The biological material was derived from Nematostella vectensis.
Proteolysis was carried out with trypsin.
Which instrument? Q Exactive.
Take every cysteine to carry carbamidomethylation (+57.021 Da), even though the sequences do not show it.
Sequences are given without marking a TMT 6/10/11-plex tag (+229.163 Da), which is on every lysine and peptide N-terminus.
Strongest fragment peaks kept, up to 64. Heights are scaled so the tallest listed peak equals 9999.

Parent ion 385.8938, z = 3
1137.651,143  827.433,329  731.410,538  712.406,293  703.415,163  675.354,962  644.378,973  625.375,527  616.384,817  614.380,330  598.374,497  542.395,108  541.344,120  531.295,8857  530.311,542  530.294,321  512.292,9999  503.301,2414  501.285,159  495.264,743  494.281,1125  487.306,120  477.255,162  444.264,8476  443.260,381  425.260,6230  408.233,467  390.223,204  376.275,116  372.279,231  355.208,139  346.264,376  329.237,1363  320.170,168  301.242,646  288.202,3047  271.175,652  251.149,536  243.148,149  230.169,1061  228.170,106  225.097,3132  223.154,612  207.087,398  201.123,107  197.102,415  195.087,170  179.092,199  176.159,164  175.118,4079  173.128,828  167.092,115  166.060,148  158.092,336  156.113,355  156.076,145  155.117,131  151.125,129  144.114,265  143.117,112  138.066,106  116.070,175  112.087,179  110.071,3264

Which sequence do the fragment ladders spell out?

Precursor m/z 385.8938 at 3+ works out to 1154.660 Da neutral mass.

y series from the C-terminal end, starting value H2O + H+ (19.018):
y1 175.118: +156.100 = R
y2 288.202: +113.084 = L/I
y3 425.260: +137.058 = H
y4 512.292: +87.032 = S
y5 625.375: +113.083 = L/I
y6 712.406: +87.031 = S
y7 827.433: +115.027 = D
Going from the last y ion to the whole peptide (MH+): 328.23 = V with the terminal +229.16

b series, reading in from the N-terminus, initial value a proton (1.007):
b1 329.237: +328.230 = V with the terminal +229.16
b2 444.264: +115.027 = D
b3 531.295: +87.031 = S
b4 644.378: +113.083 = L/I
b5 731.410: +87.032 = S
From the last b ion to the whole peptide (MH+ - H2O): 406.25 = a gap, left open

matched_peptide = VDSISHIR; calculated_mass = 1154.661 Da. The ladders do not distinguish L from I.

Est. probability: 99%
Assignments: 175.12 y1+ | 288.20 y2+ | 425.26 y3+ | 512.29 y4+ | 625.38 y5+ | 712.41 y6+ | 827.43 y7+ | 329.24 b1+ | 444.26 b2+ | 531.30 b3+ | 644.38 b4+ | 731.41 b5+ | 158.09 y1-NH3+ | 271.18 y2-NH3+ | 408.23 y3-NH3+ | 494.28 y4-H2O+ | 495.26 y4-NH3+ | 301.24 a1+ | 503.30 a3+ | 616.38 a4+ | 703.42 a5+ | 173.13 internal-SI-CO | 197.10 internal-SH-CO | 201.12 internal-SI | 207.09 internal-SH-H2O | 223.15 internal-HI-CO | 225.10 internal-SH | 251.15 internal-HI | 110.07 immonium H | 112.09 immonium R-NH3 | 230.17 intact tag